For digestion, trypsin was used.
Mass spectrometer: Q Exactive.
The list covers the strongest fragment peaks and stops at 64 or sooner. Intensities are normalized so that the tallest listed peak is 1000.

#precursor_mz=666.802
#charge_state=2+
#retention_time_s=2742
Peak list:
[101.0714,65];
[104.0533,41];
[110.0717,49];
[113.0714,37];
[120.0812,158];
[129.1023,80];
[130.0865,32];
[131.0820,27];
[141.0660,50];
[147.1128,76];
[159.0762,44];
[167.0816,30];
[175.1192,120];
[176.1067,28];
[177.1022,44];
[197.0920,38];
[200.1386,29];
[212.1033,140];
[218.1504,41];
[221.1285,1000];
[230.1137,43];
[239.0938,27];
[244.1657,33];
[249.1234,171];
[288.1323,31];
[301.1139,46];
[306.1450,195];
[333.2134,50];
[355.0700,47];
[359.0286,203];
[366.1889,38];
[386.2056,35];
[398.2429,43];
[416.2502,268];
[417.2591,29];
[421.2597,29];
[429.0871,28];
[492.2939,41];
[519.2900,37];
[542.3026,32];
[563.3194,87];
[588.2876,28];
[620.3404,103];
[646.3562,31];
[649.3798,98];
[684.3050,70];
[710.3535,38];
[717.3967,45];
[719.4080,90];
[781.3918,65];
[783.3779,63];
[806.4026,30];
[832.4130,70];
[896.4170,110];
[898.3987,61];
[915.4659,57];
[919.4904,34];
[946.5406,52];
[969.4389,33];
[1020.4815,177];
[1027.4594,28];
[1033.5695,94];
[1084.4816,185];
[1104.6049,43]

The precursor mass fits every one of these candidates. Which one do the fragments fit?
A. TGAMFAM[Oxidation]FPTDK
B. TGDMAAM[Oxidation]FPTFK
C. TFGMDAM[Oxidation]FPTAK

Answer: C (TFGMDAM[Oxidation]FPTAK). Per candidate, the matched b and y ions number 3 for A, 2 for B and 11 for C.

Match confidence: firm, 99%
Matched peaks: imm(M) at 104.0533, imm(F) at 120.0812, y1-H2O at 129.1023, y1-NH3 at 130.0865, y1 at 147.1128, y2-H2O at 200.1386, y2 at 218.1504, a2 at 221.1285, b2 at 249.1234, b3-H2O at 288.1323, b3 at 306.1450, y4-H2O at 398.2429, y4 at 416.2502, y5 at 563.3194, y6-CH4SO at 646.3562, y6 at 710.3535, y7-CH4SO at 717.3967, y7 at 781.3918, y8 at 896.4170, y10-CH4SO at 1020.4815, y9 at 1027.4594, y10 at 1084.4816